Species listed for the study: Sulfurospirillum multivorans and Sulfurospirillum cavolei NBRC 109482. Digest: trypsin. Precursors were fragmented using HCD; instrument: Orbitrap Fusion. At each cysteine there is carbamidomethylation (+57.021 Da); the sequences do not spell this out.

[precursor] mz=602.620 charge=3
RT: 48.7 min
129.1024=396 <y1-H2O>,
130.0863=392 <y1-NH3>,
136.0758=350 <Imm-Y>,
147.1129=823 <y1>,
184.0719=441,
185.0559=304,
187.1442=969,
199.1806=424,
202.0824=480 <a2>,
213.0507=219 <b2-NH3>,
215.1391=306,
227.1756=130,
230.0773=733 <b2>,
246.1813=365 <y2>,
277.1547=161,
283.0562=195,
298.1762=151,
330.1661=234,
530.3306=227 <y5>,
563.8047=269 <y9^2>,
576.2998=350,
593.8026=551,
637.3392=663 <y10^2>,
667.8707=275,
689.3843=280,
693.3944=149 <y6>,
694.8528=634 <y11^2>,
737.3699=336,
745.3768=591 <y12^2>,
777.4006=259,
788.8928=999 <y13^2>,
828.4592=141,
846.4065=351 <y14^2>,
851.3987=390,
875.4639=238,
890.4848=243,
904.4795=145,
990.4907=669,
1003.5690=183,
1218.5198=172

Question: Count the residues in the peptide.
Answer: 15 amino acid residues.

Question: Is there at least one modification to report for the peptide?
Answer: No modifications to list.

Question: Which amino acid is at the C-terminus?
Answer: Lysine, symbol K.

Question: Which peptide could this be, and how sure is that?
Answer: NDSTDFNRYYGNLVK [near certain]